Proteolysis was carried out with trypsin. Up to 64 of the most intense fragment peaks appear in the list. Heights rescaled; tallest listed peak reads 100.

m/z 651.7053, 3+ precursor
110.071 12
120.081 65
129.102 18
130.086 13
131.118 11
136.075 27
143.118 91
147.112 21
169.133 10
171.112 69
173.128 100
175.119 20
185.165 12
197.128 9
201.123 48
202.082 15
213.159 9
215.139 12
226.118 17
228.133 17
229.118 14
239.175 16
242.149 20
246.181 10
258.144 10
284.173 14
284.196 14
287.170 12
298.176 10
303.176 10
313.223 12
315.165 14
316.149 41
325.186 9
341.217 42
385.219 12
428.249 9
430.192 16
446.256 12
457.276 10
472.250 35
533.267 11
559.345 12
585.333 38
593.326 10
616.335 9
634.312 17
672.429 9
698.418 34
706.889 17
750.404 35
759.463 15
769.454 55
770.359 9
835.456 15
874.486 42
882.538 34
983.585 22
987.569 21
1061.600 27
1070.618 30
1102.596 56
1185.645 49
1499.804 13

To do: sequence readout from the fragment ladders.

Precursor m/z = 651.7053, charge = 3+, neutral mass = 1952.094 Da.

Take water plus a proton (19.018) as the start and read the y series from the C-terminus:
y1 147.112: +128.094 = K
y2 284.173: +137.061 = H
y3 385.219: +101.046 = T
y4 472.250: +87.031 = S
y5 585.333: +113.083 = L/I
y6 698.418: +113.085 = L/I
y7 769.454: +71.036 = A
y8 882.538: +113.084 = L/I
y9 983.585: +101.047 = T
y10 1070.618: +87.033 = S
y11 1185.645: +115.027 = D
y(n) 1499.804: +314.159 = a gap consistent with K + W
Gap between the last y ion and the whole peptide (MH+): 453.30 = a gap, not read here

b ladder, read from the N-terminal end, beginning with a proton (1.007):
b2 171.112: +170.105 = a gap consistent with A + V, or G + L/I
b3 284.196: +113.084 = L/I
b4 341.217: +57.021 = G

Given the precursor mass, the b ion at 341.217 and the y ion at 1499.804 break bonds that are 113.09 apart: L/I

That gives [170.105]LGL[314.159]DSTLALLSTHK; these steps do not settle the rest. Leu and Ile weigh the same, so both are written L.

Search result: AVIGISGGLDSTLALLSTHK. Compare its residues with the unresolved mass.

AV weighs 170.106, for the gap of 170.105.
SGGL weighs 314.159, for the gap of 314.159.
Total: 1952.094 Da calculated, 1952.094 Da from the precursor.

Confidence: very high
Peaks accounted for: immonium H 110.071; y1-H2O 129.102; y1-NH3 130.086; a2 143.118; y1 147.112; b2 171.112; int. VI-CO 185.165; int. TL-H2O 197.128; int. SGG 202.082; int. VI 213.159; int. TL 215.139; int. GGL 228.133; int. LD 229.118; int. GIS 258.144; y2 284.173; b3 284.196; a4 313.223; int. GISG 315.165; b4 341.217; y3 385.219; y4 472.250; y5 585.333; y11++ 593.326; y6 698.418; y14++ 706.889; y15++ 750.404; y7 769.454; y17++ 835.456; y8 882.538; y9 983.585; y10 1070.618; y11 1185.645; y15 1499.804
Further peaks fit a co-eluting peptide: SLDLDSIIAEVK (2+, m/z 651.86): b2 201.123; y2 246.181; b3 316.149; y4 446.256; y5 559.345; y6 672.429; y7 759.463; y8 874.486; y9 987.569; y10 1102.596